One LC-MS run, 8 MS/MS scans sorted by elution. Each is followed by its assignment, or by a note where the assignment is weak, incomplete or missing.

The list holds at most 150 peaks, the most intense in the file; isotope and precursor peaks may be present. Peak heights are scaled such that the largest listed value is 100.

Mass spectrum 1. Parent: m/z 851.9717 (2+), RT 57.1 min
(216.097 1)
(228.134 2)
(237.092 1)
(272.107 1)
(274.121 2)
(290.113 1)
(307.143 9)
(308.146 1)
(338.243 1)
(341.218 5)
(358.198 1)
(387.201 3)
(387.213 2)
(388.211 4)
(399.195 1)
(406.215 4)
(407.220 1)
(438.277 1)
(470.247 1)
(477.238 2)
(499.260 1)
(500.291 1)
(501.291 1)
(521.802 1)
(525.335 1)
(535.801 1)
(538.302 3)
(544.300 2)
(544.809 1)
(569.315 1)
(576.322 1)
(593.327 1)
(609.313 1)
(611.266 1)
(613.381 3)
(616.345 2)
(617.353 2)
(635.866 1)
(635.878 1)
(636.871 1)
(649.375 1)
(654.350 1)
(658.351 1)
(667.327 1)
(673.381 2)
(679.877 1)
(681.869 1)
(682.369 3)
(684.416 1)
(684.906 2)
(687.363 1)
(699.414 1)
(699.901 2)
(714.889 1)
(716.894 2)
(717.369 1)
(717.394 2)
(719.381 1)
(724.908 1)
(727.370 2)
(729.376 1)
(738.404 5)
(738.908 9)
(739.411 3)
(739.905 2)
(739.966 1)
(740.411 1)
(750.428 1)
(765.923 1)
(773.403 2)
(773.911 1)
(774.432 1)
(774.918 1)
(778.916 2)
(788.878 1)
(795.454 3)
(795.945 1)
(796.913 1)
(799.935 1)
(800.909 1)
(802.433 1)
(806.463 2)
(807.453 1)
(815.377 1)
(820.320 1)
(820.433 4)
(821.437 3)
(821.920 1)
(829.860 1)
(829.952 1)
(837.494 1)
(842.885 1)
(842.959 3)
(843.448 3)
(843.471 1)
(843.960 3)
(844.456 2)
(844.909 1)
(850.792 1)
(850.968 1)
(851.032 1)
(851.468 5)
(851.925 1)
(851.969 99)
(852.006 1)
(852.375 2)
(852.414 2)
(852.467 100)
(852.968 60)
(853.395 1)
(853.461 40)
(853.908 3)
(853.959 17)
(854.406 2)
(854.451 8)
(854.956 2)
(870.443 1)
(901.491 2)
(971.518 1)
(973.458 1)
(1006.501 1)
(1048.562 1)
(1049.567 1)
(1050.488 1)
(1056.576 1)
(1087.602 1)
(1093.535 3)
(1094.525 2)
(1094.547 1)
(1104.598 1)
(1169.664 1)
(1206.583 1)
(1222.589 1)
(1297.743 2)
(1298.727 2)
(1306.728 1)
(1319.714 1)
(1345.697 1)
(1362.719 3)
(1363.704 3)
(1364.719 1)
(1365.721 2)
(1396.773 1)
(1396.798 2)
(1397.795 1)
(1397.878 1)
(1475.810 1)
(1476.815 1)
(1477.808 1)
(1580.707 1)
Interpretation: NILGGTVFREPIVC[+57.0215]K
Estimated probability: 75%
Annotated peaks: int GGT = 216.097, b2 = 228.134, y2-NH3 = 290.113, y2 = 307.143, y2 M+1 = 308.146, b3 = 341.218, y3 = 406.215, y3 M+1 = 407.220, int PIVC[+57.0215] = 470.247, b6-H2O = 538.302, b10++ = 544.300, y5 = 616.345, y5 M+1 = 617.353, b12++ = 649.375, y12++ = 681.869, y6-H2O = 727.370, y13++ = 738.404, y13++ M+1 = 738.908, y13++ M+2 = 739.411, b14++ = 778.916, b8 = 802.433, precursor-H2O++ = 842.959, precursor-NH3++ = 843.448, precursor++ = 851.969, y7 = 901.491, y8 = 1048.562, y8 M+1 = 1049.567, b10 = 1087.602, b12 = 1297.743, y12-NH3 = 1345.697, y12 = 1362.719, b13 = 1396.798, b13 M+1 = 1397.795, y13 = 1475.810, y13 M+1 = 1476.815, y13 M+2 = 1477.808

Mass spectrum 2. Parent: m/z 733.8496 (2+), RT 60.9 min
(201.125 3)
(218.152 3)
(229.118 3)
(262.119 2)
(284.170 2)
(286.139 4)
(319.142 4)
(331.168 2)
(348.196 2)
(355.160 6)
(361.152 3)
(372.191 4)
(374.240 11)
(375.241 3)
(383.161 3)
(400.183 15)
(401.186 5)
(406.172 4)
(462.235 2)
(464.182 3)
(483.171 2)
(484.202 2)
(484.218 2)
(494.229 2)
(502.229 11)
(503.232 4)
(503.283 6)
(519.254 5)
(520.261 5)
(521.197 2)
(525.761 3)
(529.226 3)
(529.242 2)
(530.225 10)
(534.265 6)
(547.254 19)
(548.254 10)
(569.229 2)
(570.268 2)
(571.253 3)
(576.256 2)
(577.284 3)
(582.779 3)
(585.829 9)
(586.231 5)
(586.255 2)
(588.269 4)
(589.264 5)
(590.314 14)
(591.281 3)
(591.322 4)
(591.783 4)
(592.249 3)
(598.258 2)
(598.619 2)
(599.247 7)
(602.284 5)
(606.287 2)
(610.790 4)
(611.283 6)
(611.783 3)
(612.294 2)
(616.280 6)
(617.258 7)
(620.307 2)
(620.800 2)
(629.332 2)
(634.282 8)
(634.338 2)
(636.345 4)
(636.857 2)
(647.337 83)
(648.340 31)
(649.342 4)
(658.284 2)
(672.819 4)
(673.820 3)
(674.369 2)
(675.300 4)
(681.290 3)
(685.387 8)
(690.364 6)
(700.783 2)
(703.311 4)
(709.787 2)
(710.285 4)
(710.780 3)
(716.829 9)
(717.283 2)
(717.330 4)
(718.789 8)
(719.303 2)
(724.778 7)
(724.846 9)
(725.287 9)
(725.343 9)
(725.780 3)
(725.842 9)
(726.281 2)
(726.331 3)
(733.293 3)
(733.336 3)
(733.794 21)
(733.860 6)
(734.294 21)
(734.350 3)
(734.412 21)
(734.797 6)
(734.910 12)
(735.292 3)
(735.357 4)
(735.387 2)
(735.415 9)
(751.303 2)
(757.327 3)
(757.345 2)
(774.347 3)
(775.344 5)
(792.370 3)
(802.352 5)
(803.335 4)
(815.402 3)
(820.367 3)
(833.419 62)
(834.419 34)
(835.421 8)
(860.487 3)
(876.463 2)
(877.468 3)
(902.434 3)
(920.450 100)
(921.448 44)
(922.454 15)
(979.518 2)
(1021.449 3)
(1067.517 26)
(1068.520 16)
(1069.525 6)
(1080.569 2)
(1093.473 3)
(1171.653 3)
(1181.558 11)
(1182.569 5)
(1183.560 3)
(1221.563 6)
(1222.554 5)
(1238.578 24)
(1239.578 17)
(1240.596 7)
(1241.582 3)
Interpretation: DIGNFSWGSEGVAK
Estimated probability: 99%
Annotated peaks: a2 = 201.125, y2 = 218.152, b2 = 229.118, int NF = 262.119, b3 = 286.139, int GNF = 319.142, a4 = 372.191, y4 = 374.240, y4 M+1 = 375.241, b4-NH3 = 383.161, b4 = 400.183, b4 M+1 = 401.186, int GNFS = 406.172, y5 = 503.283, a5 = 519.254, b5-H2O = 529.242, b5-NH3 = 530.225, y10++ = 534.265, b5 = 547.254, b5 M+1 = 548.254, y11-NH3++ = 582.779, y6 = 590.314, y11++ = 591.281, y6 M+1 = 591.322, y11++ M+1 = 591.783, a6 = 606.287, y12-H2O++ = 610.790, y12-NH3++ = 611.283, y12-NH3++ M+1 = 611.783, b6-H2O = 616.280, b6-NH3 = 617.258, y7-H2O = 629.332, b6 = 634.282, y7 = 647.337, y7 M+1 = 648.340, y7 M+2 = 649.342, precursor-H2O++ = 724.846, precursor-NH3++ = 725.343, precursor-NH3++ M+1 = 725.842, a7 = 792.370, b7-H2O = 802.352, b7-NH3 = 803.335, y8-H2O = 815.402, b7 = 820.367, y8 = 833.419, y8 M+1 = 834.419, y8 M+2 = 835.421, y9-H2O = 902.434, y9 = 920.450, y9 M+1 = 921.448, y9 M+2 = 922.454, y10 = 1067.517, y10 M+1 = 1068.520, y10 M+2 = 1069.525, b10 = 1093.473, y11 = 1181.558, y11 M+1 = 1182.569, y12-NH3 = 1221.563, y12 = 1238.578, y12 M+1 = 1239.578

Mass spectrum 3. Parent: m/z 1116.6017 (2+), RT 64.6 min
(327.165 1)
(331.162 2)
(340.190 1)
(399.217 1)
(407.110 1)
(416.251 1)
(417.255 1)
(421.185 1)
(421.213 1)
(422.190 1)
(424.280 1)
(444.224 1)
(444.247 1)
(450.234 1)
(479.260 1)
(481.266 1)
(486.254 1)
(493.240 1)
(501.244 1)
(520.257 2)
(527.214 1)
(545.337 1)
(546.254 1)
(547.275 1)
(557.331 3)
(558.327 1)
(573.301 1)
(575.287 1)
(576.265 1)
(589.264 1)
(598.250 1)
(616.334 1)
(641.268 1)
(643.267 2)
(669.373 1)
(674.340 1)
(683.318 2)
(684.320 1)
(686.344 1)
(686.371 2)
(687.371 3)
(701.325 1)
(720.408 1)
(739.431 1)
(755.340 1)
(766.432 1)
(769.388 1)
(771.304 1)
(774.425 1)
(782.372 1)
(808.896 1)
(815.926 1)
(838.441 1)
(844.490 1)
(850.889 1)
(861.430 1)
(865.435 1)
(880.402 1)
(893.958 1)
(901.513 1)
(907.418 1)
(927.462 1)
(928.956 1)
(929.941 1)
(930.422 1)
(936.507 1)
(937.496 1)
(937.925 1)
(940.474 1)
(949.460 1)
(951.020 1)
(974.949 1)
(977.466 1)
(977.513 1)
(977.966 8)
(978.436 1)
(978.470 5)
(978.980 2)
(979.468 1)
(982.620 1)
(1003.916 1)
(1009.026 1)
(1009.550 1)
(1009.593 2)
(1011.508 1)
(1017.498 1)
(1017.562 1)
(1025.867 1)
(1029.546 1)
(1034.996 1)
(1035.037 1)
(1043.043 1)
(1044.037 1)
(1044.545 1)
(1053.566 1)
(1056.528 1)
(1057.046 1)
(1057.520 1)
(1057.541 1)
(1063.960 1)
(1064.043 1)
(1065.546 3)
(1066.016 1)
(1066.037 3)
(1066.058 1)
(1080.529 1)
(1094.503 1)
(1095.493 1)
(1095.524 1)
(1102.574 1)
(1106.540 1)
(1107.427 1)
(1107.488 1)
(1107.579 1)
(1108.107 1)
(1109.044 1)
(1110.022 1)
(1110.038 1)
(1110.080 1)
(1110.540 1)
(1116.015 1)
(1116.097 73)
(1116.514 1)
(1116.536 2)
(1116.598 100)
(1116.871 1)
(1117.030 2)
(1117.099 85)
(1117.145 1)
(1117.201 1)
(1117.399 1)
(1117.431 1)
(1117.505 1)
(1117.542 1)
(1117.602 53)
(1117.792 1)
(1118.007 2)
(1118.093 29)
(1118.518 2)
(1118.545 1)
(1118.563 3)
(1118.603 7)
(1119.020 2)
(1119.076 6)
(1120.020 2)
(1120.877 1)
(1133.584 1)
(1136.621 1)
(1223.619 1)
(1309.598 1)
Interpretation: SKDIIEPLLKPQWYVNC[+57.0215]K selected as M+1
Estimated probability: 99%
Annotated peaks: b3 = 331.162, a4 = 416.251, y3 = 421.185, b4 = 444.247, y4 = 520.257, b5 = 557.331, y5 = 683.318, y5 M+1 = 684.320, b6 = 686.371, b6 M+1 = 687.371, b13-NH3++ = 766.432, y15++ = 951.020, b9 = 1009.593, b17++ = 1043.043, y8 = 1094.503, precursor-NH3++ = 1107.579, precursor++ = 1116.097, precursor++ M+1 = 1116.598, precursor++ M+2 = 1117.099

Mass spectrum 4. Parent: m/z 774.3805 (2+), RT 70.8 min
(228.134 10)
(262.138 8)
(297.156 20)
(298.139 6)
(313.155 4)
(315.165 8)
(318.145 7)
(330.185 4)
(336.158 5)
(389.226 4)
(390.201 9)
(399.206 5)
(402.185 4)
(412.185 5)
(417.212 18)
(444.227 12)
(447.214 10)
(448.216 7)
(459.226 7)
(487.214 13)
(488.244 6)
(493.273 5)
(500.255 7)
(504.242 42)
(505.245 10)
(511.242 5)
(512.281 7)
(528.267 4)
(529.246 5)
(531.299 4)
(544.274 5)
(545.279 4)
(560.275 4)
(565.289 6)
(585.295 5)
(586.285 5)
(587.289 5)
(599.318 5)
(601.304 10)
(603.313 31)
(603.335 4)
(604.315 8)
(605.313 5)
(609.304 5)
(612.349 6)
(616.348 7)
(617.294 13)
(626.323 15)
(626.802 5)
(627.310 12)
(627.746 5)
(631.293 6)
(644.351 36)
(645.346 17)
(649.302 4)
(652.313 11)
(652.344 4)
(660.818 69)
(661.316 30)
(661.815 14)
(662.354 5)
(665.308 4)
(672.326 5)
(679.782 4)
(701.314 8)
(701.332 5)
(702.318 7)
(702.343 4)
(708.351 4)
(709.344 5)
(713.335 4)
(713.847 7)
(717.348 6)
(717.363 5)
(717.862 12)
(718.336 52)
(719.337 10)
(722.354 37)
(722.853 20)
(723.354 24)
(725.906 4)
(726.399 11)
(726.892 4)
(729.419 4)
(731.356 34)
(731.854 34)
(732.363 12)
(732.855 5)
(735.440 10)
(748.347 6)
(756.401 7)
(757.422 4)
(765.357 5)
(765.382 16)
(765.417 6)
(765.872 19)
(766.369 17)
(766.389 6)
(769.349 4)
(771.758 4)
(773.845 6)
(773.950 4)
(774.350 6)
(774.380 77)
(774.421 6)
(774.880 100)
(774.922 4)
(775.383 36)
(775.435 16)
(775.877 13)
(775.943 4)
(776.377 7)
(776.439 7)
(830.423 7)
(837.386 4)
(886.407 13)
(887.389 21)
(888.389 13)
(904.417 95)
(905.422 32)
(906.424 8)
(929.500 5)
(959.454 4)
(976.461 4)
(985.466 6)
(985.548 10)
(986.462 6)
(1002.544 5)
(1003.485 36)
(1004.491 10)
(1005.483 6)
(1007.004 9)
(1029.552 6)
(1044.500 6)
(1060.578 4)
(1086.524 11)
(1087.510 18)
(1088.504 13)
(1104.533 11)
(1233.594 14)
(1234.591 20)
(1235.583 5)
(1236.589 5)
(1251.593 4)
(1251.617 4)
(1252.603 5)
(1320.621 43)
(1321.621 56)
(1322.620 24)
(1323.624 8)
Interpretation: NISFT[-18.0106]VWDVGGQDK
Estimated probability: 85%
Annotated peaks: b2 = 228.134, y2 = 262.138, b3-H2O = 297.156, b3-NH3 = 298.139, b3 = 315.165, int SFT[-18.0106] = 318.145, int FT[-18.0106]V = 330.185, y3 = 390.201, int SFT[-18.0106]V = 417.212, b4-H2O = 444.227, y4 = 447.214, y4 M+1 = 448.216, y5-NH3 = 487.214, y5 = 504.242, y5 M+1 = 505.245, y6-H2O = 585.295, y6-NH3 = 586.285, y6 = 603.313, y6 M+1 = 604.315, y6 M+2 = 605.313, a6 = 616.348, y11++ = 617.294, b6-H2O = 626.323, b6-NH3 = 627.310, b6 = 644.351, y12-NH3++ = 652.313, y12++ = 660.818, y12++ M+1 = 661.316, y12++ M+2 = 661.815, y7-NH3 = 701.314, y13-H2O++ = 708.351, y13++ = 717.363, y7 = 718.336, y7 M+1 = 719.337, precursor-H2O++ = 765.382, precursor-NH3++ = 765.872, precursor-NH3++ M+1 = 766.369, precursor++ = 774.380, precursor++ M+1 = 774.880, precursor++ M+2 = 775.383, precursor++ M+3 = 775.877, b7 = 830.423, y8-H2O = 886.407, y8-NH3 = 887.389, y8-NH3 M+1 = 888.389, y8 = 904.417, y8 M+1 = 905.422, y8 M+2 = 906.424, y9-H2O = 985.466, y9-H2O M+1 = 986.462, y9 = 1003.485, y9 M+1 = 1004.491, b9 = 1044.500, y10 = 1086.524, y11 = 1233.594, y11 M+1 = 1234.591, y12 = 1320.621, y12 M+1 = 1321.621, y12 M+2 = 1322.620, y12 M+3 = 1323.624

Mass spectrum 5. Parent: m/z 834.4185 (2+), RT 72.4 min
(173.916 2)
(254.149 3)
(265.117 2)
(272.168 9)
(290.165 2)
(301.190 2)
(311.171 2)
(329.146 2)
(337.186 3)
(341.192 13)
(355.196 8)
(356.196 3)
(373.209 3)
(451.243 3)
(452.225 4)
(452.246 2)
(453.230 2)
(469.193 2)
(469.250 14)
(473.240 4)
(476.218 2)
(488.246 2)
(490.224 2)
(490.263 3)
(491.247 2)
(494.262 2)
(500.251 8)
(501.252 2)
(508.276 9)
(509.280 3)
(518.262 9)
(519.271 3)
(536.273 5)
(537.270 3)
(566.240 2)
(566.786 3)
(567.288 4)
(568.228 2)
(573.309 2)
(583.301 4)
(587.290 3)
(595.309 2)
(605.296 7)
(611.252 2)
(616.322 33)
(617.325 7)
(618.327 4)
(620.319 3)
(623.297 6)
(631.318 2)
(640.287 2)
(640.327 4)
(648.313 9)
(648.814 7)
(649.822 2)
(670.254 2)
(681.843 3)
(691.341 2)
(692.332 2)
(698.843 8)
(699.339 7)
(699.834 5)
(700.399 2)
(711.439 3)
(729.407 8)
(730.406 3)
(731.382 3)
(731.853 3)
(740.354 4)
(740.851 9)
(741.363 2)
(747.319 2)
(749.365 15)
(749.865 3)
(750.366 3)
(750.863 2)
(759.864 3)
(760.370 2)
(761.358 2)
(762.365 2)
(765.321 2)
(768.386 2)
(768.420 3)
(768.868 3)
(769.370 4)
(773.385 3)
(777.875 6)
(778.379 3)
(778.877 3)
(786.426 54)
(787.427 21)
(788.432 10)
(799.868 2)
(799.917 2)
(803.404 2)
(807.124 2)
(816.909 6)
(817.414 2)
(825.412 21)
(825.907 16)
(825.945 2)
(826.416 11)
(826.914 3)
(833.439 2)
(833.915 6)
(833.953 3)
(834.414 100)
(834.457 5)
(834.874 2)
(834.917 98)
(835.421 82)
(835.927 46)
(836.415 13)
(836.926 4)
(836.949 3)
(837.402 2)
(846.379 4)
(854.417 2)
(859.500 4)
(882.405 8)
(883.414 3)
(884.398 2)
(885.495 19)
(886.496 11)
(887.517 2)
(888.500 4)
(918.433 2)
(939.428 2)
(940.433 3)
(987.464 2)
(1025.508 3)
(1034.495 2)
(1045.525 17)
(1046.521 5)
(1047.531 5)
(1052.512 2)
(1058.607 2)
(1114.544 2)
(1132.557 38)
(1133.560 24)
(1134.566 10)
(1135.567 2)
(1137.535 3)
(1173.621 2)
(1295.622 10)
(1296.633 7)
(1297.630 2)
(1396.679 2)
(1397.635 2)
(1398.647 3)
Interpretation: LGTTYSC[+57.0215]VGIFQHGK
Estimated probability: 99%
Annotated peaks: b3-H2O = 254.149, int TY = 265.117, y3 = 341.192, b4-H2O = 355.196, b4-H2O M+1 = 356.196, b4 = 373.209, y4-H2O = 451.243, y4-NH3 = 452.225, y4-H2O M+1 = 452.246, y4-NH3 M+1 = 453.230, y4 = 469.250, a5 = 508.276, a5 M+1 = 509.280, b5-H2O = 518.262, b5 = 536.273, y10++ = 566.786, y10++ M+1 = 567.288, a6 = 595.309, b6-H2O = 605.296, y5 = 616.322, y5 M+1 = 617.325, y5 M+2 = 618.327, b6 = 623.297, y11++ = 648.313, y11++ M+1 = 648.814, y12++ = 698.843, y12++ M+1 = 699.339, y12++ M+2 = 699.834, y6 = 729.407, y6 M+1 = 730.406, y13-H2O++ = 740.354, y13-NH3++ = 740.851, y13++ = 749.365, y13++ M+1 = 749.865, y13++ M+2 = 750.366, y13++ M+3 = 750.863, b14++ = 761.358, b7-H2O = 765.321, y14-H2O++ = 768.868, y14-NH3++ = 769.370, y14++ = 777.875, y14++ M+1 = 778.379, y14++ M+2 = 778.877, y7 = 786.426, y7 M+1 = 787.427, y7 M+2 = 788.432, precursor-H2O++ = 825.412, precursor-H2O++ M+1 = 825.907, precursor-H2O++ M+2 = 826.416, precursor-H2O++ M+3 = 826.914, precursor++ = 834.414, precursor++ M+1 = 834.917, precursor++ M+2 = 835.421, precursor++ M+3 = 835.927, b8 = 882.405, b8 M+1 = 883.414, y8 = 885.495, y8 M+1 = 886.496, b9 = 939.428, b10-H2O = 1034.495, y9 = 1045.525, y9 M+1 = 1046.521, y9 M+2 = 1047.531, b10 = 1052.512, y10-H2O = 1114.544, y10 = 1132.557, y10 M+1 = 1133.560, y10 M+2 = 1134.566, y10 M+3 = 1135.567, y11 = 1295.622, y11 M+1 = 1296.633, y11 M+2 = 1297.630, y12 = 1396.679

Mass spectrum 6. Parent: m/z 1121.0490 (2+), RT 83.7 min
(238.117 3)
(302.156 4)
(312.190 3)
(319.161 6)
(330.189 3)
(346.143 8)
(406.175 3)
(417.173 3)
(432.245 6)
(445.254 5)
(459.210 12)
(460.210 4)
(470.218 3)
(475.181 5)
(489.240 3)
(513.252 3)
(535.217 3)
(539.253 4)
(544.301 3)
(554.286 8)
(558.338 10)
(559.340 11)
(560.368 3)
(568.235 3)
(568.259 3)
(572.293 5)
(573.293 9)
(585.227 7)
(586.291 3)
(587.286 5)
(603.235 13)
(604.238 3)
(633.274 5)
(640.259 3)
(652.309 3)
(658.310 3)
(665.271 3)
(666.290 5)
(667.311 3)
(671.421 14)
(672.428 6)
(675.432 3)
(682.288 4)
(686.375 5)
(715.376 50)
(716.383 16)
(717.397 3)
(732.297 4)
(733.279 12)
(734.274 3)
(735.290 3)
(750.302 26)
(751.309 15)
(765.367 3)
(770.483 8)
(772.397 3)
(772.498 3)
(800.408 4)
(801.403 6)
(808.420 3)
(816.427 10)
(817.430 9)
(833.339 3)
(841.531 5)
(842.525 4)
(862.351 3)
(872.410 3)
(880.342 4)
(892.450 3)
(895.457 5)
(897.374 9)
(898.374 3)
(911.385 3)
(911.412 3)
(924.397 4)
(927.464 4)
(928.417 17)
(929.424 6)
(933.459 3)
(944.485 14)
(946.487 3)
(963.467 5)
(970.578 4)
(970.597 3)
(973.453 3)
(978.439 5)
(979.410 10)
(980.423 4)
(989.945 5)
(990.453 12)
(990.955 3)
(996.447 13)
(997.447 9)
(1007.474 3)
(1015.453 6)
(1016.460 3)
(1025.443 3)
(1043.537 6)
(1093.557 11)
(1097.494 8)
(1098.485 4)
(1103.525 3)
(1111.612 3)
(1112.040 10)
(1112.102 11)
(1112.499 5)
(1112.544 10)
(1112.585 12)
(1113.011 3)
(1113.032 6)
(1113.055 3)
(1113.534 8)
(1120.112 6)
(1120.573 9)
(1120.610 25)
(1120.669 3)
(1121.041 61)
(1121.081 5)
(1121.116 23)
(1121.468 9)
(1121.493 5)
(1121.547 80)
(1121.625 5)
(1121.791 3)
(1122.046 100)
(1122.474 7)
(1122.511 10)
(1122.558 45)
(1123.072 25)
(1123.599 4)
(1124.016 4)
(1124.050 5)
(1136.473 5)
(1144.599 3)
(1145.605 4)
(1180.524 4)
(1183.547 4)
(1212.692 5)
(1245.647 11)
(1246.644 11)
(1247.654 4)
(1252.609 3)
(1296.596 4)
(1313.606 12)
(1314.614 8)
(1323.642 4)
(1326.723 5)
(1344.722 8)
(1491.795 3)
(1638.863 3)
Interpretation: NTN[+0.9840]GSQFFVTTVQTPWLDGK
Estimated probability: 50%
Could also be: N[+0.9840]TNGSQFFVTTVQTPWLDGK 45%
Annotated peaks for the leading candidate: y3 = 319.161, y4 = 432.245, b5 = 475.181, b6-H2O = 585.227, b6 = 603.235, b6 M+1 = 604.238, y6 = 715.376, y6 M+1 = 716.383, b7-H2O = 732.297, b7-NH3 = 733.279, b7 = 750.302, b7 M+1 = 751.309, y7 = 816.427, y7 M+1 = 817.430, b8-NH3 = 880.342, b8 = 897.374, b8 M+1 = 898.374, y16++ = 927.464, y8 = 944.485, b9-H2O = 978.439, b9-NH3 = 979.410, b9 = 996.447, b9 M+1 = 997.447, y9 = 1043.537, b10 = 1097.494, precursor-H2O++ = 1112.040, precursor-H2O++ M+1 = 1112.544, precursor++ = 1121.041, y10 = 1144.599, y10 M+1 = 1145.605, b11-H2O = 1180.524, y11 = 1245.647, y11 M+1 = 1246.644, y11 M+2 = 1247.654, y12-H2O = 1326.723, y12 = 1344.722, y13 = 1491.795, y14 = 1638.863

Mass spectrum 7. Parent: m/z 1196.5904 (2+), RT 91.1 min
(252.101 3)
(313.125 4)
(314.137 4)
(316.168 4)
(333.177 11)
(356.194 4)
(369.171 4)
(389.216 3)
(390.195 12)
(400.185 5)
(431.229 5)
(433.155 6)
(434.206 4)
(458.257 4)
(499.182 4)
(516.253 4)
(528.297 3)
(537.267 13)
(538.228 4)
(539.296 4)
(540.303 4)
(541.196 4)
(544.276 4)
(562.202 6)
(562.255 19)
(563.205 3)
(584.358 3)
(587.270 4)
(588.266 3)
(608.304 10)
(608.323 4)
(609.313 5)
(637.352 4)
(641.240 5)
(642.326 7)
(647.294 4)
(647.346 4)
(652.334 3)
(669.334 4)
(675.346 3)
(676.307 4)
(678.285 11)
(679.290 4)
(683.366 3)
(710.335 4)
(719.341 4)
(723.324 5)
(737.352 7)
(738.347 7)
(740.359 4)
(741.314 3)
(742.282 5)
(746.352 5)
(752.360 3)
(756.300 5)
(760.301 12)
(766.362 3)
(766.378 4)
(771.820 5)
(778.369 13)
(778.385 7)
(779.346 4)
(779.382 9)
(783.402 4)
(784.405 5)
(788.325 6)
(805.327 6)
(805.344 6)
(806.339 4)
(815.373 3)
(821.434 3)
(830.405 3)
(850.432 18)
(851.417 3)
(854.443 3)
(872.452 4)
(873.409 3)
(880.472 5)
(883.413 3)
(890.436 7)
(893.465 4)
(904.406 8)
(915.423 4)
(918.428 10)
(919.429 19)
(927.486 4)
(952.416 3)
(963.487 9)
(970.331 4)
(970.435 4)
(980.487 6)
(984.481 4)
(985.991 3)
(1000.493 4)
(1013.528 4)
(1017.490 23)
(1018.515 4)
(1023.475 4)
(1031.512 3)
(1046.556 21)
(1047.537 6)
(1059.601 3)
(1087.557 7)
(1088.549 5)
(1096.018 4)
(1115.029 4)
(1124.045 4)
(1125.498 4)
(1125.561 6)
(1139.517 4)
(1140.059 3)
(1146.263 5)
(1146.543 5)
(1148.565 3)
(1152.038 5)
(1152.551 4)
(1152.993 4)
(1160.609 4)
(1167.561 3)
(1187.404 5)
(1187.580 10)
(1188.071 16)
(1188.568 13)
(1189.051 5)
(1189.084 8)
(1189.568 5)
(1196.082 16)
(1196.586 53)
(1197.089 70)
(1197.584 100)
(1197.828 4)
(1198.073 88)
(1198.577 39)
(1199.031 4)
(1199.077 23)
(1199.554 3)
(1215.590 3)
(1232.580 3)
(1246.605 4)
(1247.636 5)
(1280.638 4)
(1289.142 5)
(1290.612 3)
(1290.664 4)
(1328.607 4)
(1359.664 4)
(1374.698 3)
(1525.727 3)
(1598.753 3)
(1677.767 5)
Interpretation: unidentified

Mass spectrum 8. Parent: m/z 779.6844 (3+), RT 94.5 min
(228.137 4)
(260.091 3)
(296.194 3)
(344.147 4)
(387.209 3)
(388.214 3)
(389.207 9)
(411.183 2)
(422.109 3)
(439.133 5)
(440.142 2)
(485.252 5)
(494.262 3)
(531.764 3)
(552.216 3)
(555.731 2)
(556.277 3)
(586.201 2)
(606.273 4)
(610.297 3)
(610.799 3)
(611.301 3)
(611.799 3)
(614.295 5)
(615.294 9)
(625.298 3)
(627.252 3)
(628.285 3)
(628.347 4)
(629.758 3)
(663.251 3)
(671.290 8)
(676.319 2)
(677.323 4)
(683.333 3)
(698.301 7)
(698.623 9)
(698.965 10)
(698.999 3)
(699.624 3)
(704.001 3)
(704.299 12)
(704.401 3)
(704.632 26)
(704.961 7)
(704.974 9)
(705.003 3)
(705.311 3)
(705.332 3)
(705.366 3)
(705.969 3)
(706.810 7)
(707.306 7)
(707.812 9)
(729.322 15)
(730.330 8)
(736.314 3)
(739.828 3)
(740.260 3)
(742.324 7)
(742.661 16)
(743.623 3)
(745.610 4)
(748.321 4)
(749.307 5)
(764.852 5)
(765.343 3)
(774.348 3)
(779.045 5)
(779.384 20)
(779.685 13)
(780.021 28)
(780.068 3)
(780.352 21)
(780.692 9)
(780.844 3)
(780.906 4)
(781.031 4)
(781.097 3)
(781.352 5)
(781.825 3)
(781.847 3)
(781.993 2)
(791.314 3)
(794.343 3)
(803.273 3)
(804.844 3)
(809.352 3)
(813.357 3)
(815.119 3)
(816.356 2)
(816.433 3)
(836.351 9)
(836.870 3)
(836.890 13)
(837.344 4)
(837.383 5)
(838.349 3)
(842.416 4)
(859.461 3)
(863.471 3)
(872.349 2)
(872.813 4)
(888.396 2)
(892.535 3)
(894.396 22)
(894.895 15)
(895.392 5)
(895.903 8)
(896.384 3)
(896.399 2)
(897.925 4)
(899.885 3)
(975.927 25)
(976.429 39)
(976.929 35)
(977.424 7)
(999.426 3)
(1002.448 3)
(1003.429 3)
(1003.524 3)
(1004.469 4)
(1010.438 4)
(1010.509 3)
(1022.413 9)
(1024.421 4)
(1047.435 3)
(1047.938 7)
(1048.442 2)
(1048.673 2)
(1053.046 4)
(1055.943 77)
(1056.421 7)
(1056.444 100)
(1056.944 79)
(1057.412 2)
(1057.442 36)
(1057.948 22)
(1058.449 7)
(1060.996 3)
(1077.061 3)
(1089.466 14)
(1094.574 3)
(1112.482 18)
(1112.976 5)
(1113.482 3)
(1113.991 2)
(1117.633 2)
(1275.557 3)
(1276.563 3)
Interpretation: LVC[+71.0371]YDLFHWSC[+57.0215]LDEYFR
Estimated probability: 75%
Annotated peaks: b3 = 387.209, y3 = 485.252, b8++ = 531.764, int VC[+71.0371]YD = 552.216, y4 = 614.295, y9-NH3++ = 629.758, y10-NH3++ = 698.301, y10++ = 706.810, y10++ M+1 = 707.306, y10++ M+2 = 707.812, y5 = 729.322, y5 M+1 = 730.330, b11++ = 748.321, precursor+++ = 779.685, precursor+++ M+1 = 780.021, precursor+++ M+2 = 780.352, precursor+++ M+3 = 780.692, y12++ = 836.890, y6 = 842.416, y13++ = 894.396, y13++ M+1 = 894.895, y13++ M+2 = 895.392, y14++ = 975.927, y14++ M+1 = 976.429, y14++ M+2 = 976.929, y14++ M+3 = 977.424, b15-H2O++ = 999.426, y7 = 1002.448, y8 = 1089.466, y16++ = 1112.482, y16++ M+1 = 1112.976, y16++ M+2 = 1113.482, y16++ M+3 = 1113.991, y9 = 1275.557, y9 M+1 = 1276.563

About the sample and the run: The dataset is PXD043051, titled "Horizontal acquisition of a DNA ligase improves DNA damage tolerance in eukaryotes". Species sampled: Adineta vaga. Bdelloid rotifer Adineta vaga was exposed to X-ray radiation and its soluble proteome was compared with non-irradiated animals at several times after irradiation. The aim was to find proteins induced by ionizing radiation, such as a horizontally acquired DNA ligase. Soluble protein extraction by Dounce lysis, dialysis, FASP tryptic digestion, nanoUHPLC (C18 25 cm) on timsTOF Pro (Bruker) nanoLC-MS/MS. Conditions of this sample: material: whole animal soluble protein extract. Digested with trypsin. Spectra from timsTOF Pro.